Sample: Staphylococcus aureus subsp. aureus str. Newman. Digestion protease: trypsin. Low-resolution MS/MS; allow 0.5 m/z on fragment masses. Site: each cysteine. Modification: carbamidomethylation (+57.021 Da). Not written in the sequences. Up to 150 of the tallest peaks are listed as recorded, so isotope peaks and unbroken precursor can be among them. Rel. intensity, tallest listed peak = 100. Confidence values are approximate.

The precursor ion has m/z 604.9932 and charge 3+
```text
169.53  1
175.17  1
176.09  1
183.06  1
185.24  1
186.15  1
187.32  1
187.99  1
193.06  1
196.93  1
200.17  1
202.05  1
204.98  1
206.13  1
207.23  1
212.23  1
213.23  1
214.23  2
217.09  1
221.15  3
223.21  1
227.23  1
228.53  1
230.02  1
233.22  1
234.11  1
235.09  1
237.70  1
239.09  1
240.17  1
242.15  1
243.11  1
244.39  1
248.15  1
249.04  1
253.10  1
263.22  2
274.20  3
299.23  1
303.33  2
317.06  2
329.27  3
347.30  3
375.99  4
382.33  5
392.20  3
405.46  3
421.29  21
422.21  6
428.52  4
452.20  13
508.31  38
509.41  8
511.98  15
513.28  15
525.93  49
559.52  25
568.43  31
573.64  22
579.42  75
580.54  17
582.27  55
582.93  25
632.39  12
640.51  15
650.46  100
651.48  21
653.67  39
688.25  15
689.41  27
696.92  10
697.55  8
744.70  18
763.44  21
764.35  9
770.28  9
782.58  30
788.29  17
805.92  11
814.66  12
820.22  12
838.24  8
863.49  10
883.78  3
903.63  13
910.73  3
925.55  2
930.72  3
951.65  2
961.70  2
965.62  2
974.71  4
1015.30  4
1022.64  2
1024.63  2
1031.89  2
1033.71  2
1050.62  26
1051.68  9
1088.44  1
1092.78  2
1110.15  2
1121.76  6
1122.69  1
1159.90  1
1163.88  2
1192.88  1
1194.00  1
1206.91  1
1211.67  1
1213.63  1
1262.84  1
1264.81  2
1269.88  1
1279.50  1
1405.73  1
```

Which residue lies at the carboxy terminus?
R, that is, arginine.

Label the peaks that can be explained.
y6 = 650.46 | y5 = 579.42 | b10++ = 582.27 | b9++ = 525.93 | b12++ = 653.67 | y4 = 508.31 | b6 = 689.41 | b9 = 1050.62 | b10-H2O++ = 573.64 | y6 iso1 = 651.48 | y3 = 421.29 | y7 = 763.44 | b7 = 788.29 | y5 iso1 = 580.54 | b13-H2O++ or b13-NH3++ = 688.25 | y9++ = 513.28 | b8 = 903.63 | b8++ = 452.20 | y6-H2O = 632.39 | b15++ = 820.22 | b13++ = 696.92 | b14++ or b7-H2O = 770.28 | y7 iso1 = 764.35 | b9 iso1 = 1051.68 | y4 iso1 = 509.41 | y3 iso1 = 422.21 | y7++ = 382.33 | y2 = 274.20 | y8 = 910.73

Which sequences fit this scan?
1. FGIKENVDFIAASFVR (0.99)

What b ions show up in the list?
b6, b7, b8, b9, b10, b12, b13 and b15.

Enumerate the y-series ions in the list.
y2, y3, y4, y5, y6, y7, y8 and y9.

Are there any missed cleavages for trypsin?
1: after K4.

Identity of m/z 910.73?
For m/z 910.73, the assignment is y8: the last 8 residues (FIAASFVR), charge 1+.